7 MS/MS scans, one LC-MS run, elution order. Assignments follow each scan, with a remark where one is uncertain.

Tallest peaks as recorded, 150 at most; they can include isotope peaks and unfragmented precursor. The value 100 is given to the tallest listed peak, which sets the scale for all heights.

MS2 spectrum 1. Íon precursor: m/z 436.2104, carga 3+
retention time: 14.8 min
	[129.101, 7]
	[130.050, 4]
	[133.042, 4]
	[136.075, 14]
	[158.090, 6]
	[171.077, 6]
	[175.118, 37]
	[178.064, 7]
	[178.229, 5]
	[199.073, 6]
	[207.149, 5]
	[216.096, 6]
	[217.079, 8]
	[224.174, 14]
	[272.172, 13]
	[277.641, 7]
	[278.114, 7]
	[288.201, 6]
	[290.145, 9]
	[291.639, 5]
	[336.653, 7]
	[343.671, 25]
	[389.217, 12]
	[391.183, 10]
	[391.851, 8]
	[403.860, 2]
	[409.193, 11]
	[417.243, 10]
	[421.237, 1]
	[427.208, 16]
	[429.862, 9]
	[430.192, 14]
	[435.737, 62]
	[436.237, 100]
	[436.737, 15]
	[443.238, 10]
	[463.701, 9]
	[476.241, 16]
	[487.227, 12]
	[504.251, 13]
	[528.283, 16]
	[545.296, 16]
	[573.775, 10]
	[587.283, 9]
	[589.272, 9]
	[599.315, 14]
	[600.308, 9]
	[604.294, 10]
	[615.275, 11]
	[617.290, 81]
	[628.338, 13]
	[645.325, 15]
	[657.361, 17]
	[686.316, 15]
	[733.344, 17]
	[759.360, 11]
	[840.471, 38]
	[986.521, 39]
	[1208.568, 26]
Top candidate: TRDNQM(ox)QELR
Chance of being right: 95%
Mass error: -0.1 ppm | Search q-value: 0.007 | Protein: Ataxin-2 homolog (Atx2, Q8SWR8) | Taxon: Drosophila melanogaster | Order taken from the database: T1-N4
Assignments: 175.118 is y1; 288.201 is y2; 417.243 is y3; 545.296 is y4; 487.227 is b4; 615.275 is b5; 158.090 is y1-NH3; 528.283 is y4-NH3; 628.338 is y5-CH4SO; 587.283 is a5

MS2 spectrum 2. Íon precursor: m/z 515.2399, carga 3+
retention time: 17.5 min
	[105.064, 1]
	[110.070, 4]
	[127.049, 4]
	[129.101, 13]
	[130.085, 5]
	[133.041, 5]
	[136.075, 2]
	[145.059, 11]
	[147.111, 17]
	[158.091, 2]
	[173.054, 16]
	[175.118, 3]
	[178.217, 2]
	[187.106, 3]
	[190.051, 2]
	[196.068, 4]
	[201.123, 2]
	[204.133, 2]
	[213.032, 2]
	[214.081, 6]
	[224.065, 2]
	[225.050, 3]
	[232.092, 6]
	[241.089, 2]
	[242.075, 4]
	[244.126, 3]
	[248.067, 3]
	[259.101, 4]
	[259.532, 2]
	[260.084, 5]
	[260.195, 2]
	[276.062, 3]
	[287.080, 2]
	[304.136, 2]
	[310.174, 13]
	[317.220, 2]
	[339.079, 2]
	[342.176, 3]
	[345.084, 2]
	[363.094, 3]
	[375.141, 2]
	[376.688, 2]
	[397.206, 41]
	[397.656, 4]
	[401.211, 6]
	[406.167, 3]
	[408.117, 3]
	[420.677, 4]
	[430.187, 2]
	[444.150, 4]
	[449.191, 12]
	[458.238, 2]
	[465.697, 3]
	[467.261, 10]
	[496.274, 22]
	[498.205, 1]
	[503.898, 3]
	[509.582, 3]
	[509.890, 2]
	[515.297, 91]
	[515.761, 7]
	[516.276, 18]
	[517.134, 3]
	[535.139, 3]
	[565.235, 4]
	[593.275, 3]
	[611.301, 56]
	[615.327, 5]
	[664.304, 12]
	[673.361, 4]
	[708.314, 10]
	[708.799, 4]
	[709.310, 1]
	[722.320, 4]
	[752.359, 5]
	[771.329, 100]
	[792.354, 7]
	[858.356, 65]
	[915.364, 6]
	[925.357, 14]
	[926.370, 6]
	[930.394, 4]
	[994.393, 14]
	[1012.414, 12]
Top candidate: KDWNAHQVEC(cam)TR
Chance of being right: 65%
Assignments: 175.118 is y1; 565.235 is y4; 664.304 is y5; 792.354 is y6; 708.314 is y11^2; 244.126 is b2; 752.359 is b6; 158.091 is y1-NH3; 110.070 is Imm-H; 133.041 is Imm-C(cam)
Likely interfering peptide: DGSC(cam)DVSYK/2 at m/z 515.71, with 147.111 is y1; 173.054 is b2; 260.084 is b3; 310.174 is y2; 397.206 is y3; 496.274 is y4; 535.139 is b5; 611.301 is y5; 771.329 is y6; 858.356 is y7

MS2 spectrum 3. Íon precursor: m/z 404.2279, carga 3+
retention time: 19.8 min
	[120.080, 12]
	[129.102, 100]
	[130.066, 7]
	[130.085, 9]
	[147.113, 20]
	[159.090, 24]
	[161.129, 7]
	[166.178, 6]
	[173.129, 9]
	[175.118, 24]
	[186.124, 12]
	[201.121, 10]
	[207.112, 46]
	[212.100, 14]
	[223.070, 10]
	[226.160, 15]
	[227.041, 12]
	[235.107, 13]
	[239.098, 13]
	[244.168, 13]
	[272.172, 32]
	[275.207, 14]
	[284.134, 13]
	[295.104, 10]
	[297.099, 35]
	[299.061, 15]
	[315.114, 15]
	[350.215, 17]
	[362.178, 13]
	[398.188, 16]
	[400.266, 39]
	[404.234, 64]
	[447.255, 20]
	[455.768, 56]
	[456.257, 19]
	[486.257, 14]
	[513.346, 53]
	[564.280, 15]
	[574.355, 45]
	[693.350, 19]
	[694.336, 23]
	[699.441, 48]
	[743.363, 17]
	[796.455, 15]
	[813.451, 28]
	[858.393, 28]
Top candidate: GKDPNWIKPR
Chance of being right: 98%
Mass error: +0.0 ppm | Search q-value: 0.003 | Protein: Galactosylgalactosylxylosylprotein 3-beta-glucuronosyltransferase I (GlcAT-I, O97422) | Taxon: Drosophila melanogaster | Order taken from the database: G1-K2, P4-N5
Assignments: 175.118 is y1; 272.172 is y2; 400.266 is y3; 513.346 is y4; 699.441 is y5; 350.215 is y5^2; 455.768 is y7^2; 186.124 is b2; 796.455 is y6-NH3; 447.255 is y7-NH3^2; 159.090 is Imm-W

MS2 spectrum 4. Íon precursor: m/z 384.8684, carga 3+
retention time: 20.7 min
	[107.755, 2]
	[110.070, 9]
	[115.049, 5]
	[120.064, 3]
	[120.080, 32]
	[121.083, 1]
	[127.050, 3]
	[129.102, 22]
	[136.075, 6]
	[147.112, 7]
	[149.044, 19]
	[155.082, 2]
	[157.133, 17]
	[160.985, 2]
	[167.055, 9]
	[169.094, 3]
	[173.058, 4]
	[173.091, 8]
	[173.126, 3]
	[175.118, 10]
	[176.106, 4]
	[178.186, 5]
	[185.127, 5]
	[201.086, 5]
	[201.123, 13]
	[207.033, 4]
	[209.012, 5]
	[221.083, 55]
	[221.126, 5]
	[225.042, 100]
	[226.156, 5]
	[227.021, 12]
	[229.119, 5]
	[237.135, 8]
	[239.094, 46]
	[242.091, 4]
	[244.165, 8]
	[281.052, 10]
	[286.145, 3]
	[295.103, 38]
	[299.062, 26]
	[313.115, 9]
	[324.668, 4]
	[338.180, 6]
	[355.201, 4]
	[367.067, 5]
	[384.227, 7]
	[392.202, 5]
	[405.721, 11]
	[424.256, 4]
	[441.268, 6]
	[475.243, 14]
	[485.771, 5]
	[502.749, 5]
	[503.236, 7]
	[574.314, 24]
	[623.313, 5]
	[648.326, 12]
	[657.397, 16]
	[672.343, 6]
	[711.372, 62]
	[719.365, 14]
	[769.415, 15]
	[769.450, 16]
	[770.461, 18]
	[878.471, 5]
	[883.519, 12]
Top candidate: GGDLVHVHYR
Chance of being right: 95%
Mass error: -0.2 ppm | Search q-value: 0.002 | Protein: peptidylprolyl isomerase (Dmel\CG14715, Q9VGK3) | Taxon: Drosophila melanogaster | Order taken from the database: D3-L4
Assignments: 175.118 is y1; 338.180 is y2; 475.243 is y3; 574.314 is y4; 711.372 is y5; 405.721 is y6^2; 115.049 is b2; 110.070 is Imm-H; 136.075 is Imm-Y

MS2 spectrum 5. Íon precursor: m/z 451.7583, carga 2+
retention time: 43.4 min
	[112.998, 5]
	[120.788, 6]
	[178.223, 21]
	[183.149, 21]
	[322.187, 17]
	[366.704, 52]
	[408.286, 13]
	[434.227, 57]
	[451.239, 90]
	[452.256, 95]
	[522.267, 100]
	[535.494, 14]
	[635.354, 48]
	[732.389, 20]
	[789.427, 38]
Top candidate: LGPIAEFR
Chance of being right: 95%
Mass error: -0.1 ppm | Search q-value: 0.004 | Order taken from the database: A5-E6, F7-R8
Assignments: 322.187 is y2; 522.267 is y4; 635.354 is y5; 366.704 is y6^2; 789.427 is y7

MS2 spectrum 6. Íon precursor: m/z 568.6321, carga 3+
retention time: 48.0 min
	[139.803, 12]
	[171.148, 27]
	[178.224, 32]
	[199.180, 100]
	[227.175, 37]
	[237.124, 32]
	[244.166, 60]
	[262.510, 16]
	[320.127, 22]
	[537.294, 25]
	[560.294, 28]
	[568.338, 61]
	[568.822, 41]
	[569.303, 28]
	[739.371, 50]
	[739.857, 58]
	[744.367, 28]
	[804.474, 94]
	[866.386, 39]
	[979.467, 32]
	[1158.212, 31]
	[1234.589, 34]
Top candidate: IITYDFM(ox)PHVQVPK
Chance of being right: 60%
Assignments: 244.166 is y2; 804.474 is y7; 739.371 is y12^2; 227.175 is b2; 979.467 is b8-H2O; 199.180 is a2

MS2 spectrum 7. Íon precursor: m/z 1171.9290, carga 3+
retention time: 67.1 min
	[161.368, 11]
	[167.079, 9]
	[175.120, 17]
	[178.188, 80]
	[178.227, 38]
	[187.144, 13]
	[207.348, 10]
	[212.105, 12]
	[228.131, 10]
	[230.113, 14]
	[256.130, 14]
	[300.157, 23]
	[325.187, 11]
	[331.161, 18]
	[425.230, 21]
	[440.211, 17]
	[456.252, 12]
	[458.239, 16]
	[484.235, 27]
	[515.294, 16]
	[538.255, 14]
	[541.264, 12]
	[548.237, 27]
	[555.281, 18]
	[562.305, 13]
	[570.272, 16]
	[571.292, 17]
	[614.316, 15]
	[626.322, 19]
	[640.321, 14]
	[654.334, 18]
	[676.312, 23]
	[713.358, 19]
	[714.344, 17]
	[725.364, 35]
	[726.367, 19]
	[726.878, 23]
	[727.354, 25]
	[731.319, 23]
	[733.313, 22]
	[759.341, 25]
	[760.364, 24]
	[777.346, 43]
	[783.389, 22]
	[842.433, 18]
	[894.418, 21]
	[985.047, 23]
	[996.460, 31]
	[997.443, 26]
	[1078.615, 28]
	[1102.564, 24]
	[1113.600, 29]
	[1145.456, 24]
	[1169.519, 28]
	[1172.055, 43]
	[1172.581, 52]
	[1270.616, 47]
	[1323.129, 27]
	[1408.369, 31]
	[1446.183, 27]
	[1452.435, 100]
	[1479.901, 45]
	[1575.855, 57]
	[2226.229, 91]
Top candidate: no confident match

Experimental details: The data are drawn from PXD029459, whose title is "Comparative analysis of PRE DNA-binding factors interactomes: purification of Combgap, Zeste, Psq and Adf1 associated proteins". Sample source (organism): Drosophila melanogaster. Conditions of this sample: strain: S2 cells; material: nuclear extract; extract: immunoprecipitation eluate. The digestion used trypsin. Spectra were acquired on Orbitrap Fusion Lumos.